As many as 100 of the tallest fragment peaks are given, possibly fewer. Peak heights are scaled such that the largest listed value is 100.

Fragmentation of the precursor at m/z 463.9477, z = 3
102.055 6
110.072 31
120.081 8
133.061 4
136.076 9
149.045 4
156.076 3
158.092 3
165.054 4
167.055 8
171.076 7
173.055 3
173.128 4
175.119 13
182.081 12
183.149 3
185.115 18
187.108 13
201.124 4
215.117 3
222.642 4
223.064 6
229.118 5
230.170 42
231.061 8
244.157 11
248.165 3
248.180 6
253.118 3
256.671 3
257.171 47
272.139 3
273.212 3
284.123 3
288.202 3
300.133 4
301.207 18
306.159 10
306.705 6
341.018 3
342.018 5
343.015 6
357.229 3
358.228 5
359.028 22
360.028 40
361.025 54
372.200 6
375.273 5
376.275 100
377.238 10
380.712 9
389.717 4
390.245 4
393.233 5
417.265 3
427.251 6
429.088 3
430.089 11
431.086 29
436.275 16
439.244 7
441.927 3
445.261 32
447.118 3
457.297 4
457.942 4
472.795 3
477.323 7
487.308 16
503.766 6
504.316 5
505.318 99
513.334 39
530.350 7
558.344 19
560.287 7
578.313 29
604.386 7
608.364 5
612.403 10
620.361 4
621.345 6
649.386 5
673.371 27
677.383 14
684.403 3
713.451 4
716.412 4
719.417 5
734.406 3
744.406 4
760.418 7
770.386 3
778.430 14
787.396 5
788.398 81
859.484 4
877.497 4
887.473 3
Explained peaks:
376.275	y1 +K[TMT6plex]
513.334	y2 +H
257.171	y2 2+
612.403	y3 +V
306.705	y3 2+
713.451	y4 +T
357.229	y4 2+
377.238	b1 +[TMT6plex]-F
578.313	b3 +SN
677.383	b4 +V
778.430	b5 +T
877.497	b6 +V
760.418	b5-H2O
859.484	b6-H2O
436.275	a2
649.386	a4
457.942	precursor-H2O 3+
110.072	imm. H
120.081	imm. F
230.170	cleaved tag
Possible sequences:
1) [TMT6plex]-FSNVTVHK[TMT6plex] | very high, 99%
Mods: a TMT 6/10/11-plex tag on the N-terminus and a TMT 6/10/11-plex tag on K8
Monoisotopic mass: 1388.8182 Da
Precursor error: +2.2 ppm
Matched intensity: 33%
Order not fixed by the main ion series: S2-N3
Probable co-eluting peptide: [TMT6plex]-AGSLDDVEK[TMT6plex] (3+), giving b2 358.228, b3 445.261, y2 505.318, b4 558.344, y3 604.386, b5 673.371, y4 719.417, b6 788.398, b7 887.473

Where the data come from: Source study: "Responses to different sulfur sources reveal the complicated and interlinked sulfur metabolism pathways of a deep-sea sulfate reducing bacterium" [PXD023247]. The analysed material came from Oceanidesulfovibrio marinus. Conditions of this sample: run type: fraction series; strain: CS1; material: cells. Enzyme: trypsin. Setup: Q Exactive Plus, HCD.